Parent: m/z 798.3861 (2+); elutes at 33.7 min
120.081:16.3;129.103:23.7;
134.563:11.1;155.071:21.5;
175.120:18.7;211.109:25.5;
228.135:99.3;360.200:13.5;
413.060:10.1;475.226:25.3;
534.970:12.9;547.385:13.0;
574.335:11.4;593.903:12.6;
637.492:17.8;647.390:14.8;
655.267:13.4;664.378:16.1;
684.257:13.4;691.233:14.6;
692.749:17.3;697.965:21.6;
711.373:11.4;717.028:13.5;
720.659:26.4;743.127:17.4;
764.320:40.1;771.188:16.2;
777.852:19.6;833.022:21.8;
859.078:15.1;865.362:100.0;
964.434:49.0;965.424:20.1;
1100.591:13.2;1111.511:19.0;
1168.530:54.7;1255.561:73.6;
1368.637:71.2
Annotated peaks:
120.081 Imm-F
175.120 y1+
211.109 b2-NH3+
228.135 b2+
360.200 y3+
475.226 y4+
764.320 y7+
865.362 y8+
964.434 y9+
1111.511 y10+
1168.530 y11+
1255.561 y12+
1368.637 y13+
Possible peptides:
1. VQLSGFVTSSDDANR (99%)
Elemental formula: C66H106N20O26
Calculated monoisotopic mass: 1594.7587 Da
Mass error: -0.7 ppm
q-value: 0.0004
Precursor neutral mass: 1594.758 Da
Order not fixed by the main ion series: V1-Q2, S9-D11, A13-N14

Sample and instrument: Enzyme used for proteolysis: trypsin. Mass spectrometer LTQ Orbitrap Elite, fragmentation HCD.